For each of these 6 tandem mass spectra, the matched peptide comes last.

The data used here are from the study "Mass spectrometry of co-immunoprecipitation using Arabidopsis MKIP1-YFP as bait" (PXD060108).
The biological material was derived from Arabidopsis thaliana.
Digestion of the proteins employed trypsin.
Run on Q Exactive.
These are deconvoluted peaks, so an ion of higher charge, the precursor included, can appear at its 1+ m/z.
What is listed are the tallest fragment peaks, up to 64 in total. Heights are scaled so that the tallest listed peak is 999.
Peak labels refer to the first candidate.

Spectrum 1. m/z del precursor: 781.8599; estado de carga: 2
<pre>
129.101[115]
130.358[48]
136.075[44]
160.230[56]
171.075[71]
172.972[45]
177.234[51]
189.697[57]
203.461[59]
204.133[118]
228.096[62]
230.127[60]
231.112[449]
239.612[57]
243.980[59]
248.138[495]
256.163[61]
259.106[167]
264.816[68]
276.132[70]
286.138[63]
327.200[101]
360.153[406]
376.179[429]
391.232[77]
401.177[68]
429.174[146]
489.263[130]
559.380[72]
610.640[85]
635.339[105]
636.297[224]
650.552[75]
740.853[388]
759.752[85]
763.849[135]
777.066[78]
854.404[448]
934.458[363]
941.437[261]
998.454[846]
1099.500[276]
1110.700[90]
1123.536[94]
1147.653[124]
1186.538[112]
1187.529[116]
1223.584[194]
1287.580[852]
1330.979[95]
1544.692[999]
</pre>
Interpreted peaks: 129.101 [y1-H2O+] | 204.133 [y2+] | 248.138 [a2+] | 259.106 [b2-NH3+] | 276.132 [b2+] | 286.138 [int. IGD] | 360.153 [b3-NH3+] | 376.179 [y4+] | 489.263 [y5+] | 636.297 [y6+] | 854.404 [y8+] | 934.458 [y10-CH4SO+] | 941.437 [y9+] | 998.454 [y10+] | 1099.500 [y11+] | 1123.536 [b11-CH4SO+] | 1186.538 [y12+] | 1187.529 [b11+] | 1223.584 [y13-CH4SO+] | 1287.580 [y13+]
Best hit: QFTSTGSAFM(+15.99)IGDGK, probability 99%
Share of listed intensity explained: 59%

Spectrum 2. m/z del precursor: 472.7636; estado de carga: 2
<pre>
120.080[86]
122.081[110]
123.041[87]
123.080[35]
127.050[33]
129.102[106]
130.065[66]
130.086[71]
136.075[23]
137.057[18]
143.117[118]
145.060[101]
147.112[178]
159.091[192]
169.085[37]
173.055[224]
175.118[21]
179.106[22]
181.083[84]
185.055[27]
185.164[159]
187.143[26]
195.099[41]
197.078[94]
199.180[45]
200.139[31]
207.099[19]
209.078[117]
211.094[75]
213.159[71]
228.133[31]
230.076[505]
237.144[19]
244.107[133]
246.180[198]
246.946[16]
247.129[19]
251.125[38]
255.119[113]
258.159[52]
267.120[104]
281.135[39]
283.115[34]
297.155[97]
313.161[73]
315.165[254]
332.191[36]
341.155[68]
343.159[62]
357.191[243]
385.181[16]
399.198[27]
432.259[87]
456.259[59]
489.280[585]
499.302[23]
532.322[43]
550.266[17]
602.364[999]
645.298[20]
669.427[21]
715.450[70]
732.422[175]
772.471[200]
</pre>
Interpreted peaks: 129.102 [y1-H2O+] | 130.086 [y1-NH3+] | 145.060 [a2+] | 147.112 [y1+] | 159.091 [imm(W)] | 173.055 [b2+] | 228.133 [int. GGI] | 230.076 [b3+] | 244.107 [int. GW] | 246.180 [y2+] | 315.165 [a4+] | 343.159 [b4+] | 357.191 [int. LGW] | 432.259 [y3+] | 456.259 [int. LGWV] | 489.280 [y4+] | 602.364 [y5+] | 715.450 [y6+] | 772.471 [y7+]
Best hit: DGGILGWVK, probability 99%
Share of listed intensity explained: 63%

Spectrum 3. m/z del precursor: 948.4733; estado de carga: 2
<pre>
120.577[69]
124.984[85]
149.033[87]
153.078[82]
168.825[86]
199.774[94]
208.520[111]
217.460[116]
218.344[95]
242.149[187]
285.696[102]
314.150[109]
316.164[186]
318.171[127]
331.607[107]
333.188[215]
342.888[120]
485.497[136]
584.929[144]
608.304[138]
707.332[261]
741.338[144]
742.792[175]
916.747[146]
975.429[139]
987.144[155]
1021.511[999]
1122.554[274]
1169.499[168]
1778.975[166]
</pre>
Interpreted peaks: 242.149 [b2+] | 316.164 [y2-NH3+] | 333.188 [y2+] | 1021.511 [y8+] | 1122.554 [y9+]
Best hit: LQTATQMTPALFMEWK, probability 90%
Share of listed intensity explained: 37%

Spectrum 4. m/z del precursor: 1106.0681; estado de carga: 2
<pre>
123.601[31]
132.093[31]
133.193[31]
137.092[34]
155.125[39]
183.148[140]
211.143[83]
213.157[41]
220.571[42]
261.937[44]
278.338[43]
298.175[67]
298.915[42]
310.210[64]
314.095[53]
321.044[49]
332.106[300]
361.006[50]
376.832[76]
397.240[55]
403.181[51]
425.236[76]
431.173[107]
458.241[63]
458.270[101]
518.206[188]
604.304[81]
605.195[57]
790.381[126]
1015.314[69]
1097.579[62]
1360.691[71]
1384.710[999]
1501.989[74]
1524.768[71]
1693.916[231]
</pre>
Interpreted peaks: 183.148 [int. PI-CO] | 211.143 [int. PI] | 213.157 [int. IV] | 298.175 [int. SPI] | 310.210 [int. PIV] | 314.095 [b3-H2O+] | 332.106 [b3+] | 397.240 [int. VSPI] | 403.181 [a4+] | 431.173 [b4+] | 518.206 [b5+] | 604.304 [y6+] | 790.381 [y7+] | 1384.710 [y13+] | 1693.916 [y16+]
Best hit: DTDVSPIVPALEAIWQNSAGK, probability 90%
Share of listed intensity explained: 69%

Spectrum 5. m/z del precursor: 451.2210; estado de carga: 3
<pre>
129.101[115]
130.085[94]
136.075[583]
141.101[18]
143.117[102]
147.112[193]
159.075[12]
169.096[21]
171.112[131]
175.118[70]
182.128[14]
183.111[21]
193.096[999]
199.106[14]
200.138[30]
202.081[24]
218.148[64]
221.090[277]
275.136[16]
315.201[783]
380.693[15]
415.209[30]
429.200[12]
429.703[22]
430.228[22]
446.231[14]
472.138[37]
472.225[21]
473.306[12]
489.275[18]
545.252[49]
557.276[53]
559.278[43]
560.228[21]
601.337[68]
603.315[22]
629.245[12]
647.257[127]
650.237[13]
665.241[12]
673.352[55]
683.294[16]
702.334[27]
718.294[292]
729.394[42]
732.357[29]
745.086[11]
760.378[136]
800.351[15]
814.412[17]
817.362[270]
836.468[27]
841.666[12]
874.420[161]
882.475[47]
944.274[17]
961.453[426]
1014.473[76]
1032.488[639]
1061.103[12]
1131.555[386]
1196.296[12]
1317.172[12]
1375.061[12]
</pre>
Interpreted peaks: 129.101 [y1-H2O+] | 130.085 [y1-NH3+] | 136.075 [imm(Y)] | 141.101 [int. PA-CO] | 143.117 [int. VA-CO] | 147.112 [y1+] | 159.075 [int. AS] | 169.096 [int. PA] | 171.112 [int. VA] | 193.096 [a2+] | 200.138 [y2-H2O+] | 202.081 [int. SN] | 218.148 [y2+] | 221.090 [b2+] | 315.201 [y3+] | 380.693 [y7++] | 429.200 [y8-NH3++] | 430.228 [y4+] | 472.225 [y9-H2O++] | 545.252 [y5+] | 557.276 [y11-H2O++] | 673.352 [y6+] | 760.378 [y7+] | 874.420 [y8+] | 961.453 [y9+] | 1014.473 [y10-H2O+] | 1032.488 [y10+] | 1131.555 [y11+]
Best hit: GYVASNSKDDPAK, probability 99%
Share of listed intensity explained: 79%

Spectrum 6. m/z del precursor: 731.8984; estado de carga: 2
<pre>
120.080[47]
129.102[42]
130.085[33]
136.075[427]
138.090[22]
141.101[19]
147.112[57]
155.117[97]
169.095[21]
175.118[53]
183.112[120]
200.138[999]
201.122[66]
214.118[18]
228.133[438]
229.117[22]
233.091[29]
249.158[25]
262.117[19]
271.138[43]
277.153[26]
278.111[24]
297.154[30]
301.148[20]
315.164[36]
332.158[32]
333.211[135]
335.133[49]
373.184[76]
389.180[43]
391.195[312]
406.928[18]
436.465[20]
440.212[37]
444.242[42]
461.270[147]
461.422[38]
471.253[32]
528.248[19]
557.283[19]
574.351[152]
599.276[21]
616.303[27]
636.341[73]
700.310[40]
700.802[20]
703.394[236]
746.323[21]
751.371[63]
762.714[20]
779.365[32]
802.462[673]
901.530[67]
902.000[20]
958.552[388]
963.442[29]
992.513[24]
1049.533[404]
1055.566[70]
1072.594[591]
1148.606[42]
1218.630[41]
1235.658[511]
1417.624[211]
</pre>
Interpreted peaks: 129.102 [y1-H2O+] | 130.085 [y1-NH3+] | 136.075 [imm(Y)] | 147.112 [y1+] | 200.138 [a2+] | 201.122 [int. VE-CO] | 228.133 [b2+] | 229.117 [int. VE] | 249.158 [int. LY-CO] | 271.138 [int. NGV] | 277.153 [int. LY] | 278.111 [int. YN] | 297.154 [int. QSV-H2O] | 315.164 [int. QSV] | 333.211 [y3+] | 335.133 [int. YNG] | 373.184 [b3-H2O+] | 391.195 [b3+] | 444.242 [y4-NH3+] | 461.270 [y4+] | 574.351 [y5+] | 703.394 [y6+] | 802.462 [y7+] | 901.530 [y8+] | 958.552 [y9+] | 1055.566 [y10-NH3+] | 1072.594 [y10+] | 1218.630 [y11-NH3+] | 1235.658 [y11+]
Best hit: NLYNGVVELQSVK, probability 99%
Share of listed intensity explained: 76%